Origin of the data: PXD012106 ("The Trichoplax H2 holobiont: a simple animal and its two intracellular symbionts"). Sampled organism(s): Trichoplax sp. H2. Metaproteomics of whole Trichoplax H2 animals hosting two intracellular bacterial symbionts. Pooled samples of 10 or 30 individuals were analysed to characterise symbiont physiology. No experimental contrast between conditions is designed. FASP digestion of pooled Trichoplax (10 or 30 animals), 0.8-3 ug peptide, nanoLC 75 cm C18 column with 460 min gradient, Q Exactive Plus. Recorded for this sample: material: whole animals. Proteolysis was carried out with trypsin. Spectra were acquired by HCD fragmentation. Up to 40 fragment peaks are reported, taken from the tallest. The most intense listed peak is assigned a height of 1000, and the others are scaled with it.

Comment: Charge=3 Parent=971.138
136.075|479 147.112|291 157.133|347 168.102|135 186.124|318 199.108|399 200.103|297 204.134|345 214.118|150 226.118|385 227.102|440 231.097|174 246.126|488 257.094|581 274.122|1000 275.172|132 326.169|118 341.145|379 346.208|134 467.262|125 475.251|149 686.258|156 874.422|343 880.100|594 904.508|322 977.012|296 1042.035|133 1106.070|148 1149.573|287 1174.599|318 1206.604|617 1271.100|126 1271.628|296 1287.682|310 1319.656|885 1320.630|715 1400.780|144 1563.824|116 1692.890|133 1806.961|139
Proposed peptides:
#1 LC[+57.0215]PENSEEFIEYLLSIDRIDEAAGK (confidence 0.99)
Theoretical neutral mass: 2910.3957 Da | Share of listed intensity explained: 69% | Bond coverage: 16 of 24 | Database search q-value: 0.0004 | Protein: Pre-mRNA-splicing factor SYF1 (TRIADDRAFT_21689, B3RP50) | Precursor neutral mass: 2910.392 Da | Stretches of unproven order: L1-C2, F9-I10, S15-D20
Interpreted peaks:
- 147.112: y1
- 204.134: y2
- 275.172: y3
- 346.208: y4
- 475.251: y5
- 1174.599: y11
- 1287.682: y12
- 1400.780: y13
- 1563.824: y14
- 1692.890: y15
- 977.012: y17^2+
- 1106.070: y19^2+
- 1149.573: y20^2+
- 1206.604: y21^2+
- 1271.100: y22^2+
- 1319.656: y23^2+
- 880.100: y23^3+
- 274.122: b2
- 186.124: y2-H2O
- 246.126: a2
- 199.108: int. PE-CO
- 200.103: int. AAG
- 227.102: int. PE
- 341.145: int. PEN
- 686.258: int. PENSEE
- 136.075: imm(Y)